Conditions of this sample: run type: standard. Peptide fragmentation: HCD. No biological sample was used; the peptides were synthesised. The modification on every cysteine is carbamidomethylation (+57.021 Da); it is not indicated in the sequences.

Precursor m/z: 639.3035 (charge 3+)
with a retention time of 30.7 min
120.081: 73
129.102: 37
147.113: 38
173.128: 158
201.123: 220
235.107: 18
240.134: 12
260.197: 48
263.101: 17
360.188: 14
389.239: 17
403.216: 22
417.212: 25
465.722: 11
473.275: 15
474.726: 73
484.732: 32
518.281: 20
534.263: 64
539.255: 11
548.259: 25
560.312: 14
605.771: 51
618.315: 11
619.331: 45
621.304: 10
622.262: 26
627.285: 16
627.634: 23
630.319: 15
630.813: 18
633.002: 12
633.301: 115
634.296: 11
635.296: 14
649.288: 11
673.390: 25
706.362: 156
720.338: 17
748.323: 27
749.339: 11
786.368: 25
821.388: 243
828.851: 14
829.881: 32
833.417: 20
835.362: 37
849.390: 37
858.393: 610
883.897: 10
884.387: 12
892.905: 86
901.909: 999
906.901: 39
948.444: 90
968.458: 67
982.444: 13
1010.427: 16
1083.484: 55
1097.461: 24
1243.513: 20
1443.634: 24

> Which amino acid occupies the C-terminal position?
Lysine, written K.

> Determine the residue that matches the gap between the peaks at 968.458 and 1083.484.
The difference is 115.026, which corresponds to aspartate (D), residue mass 115.027.

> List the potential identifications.
ISGSKSLCDFDSTEEIK - 0.99

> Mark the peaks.
m/z 120.081: imm. F
m/z 129.102: y1-H2O
m/z 147.113: y1
m/z 173.128: a2
m/z 201.123: b2
m/z 235.107: int DF-CO
m/z 240.134: b3-H2O
m/z 260.197: y2
m/z 263.101: int DF
m/z 360.188: int SGSK
m/z 389.239: y3
m/z 417.212: b8^2+
m/z 465.722: b9-H2O^2+
m/z 473.275: b5
m/z 474.726: b9^2+
m/z 484.732: y8^2+
m/z 518.281: y4
m/z 539.255: b10-H2O^2+
m/z 548.259: b10^2+
m/z 605.771: b11^2+
m/z 619.331: y5
m/z 622.262: y10^2+
m/z 633.301: parent-H2O^3+
m/z 649.288: b12^2+
m/z 673.390: b7
m/z 706.362: y6
m/z 786.368: y13^2+
m/z 821.388: y7
m/z 828.851: b15^2+
m/z 829.881: y14^2+
m/z 833.417: b8
m/z 849.390: y15-H2O^2+
m/z 858.393: y15^2+
m/z 892.905: y16-H2O^2+
m/z 901.909: y16^2+
m/z 948.444: b9
m/z 968.458: y8
m/z 1083.484: y9
m/z 1243.513: y10
m/z 1443.634: y12

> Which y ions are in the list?
y1, y2, y3, y4, y5, y6, y7, y8, y9, y10, y12, y13, y14, y15 and y16.

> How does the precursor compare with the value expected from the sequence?
Taking 639.3033 as the calculated m/z, the error equals +0.3 ppm.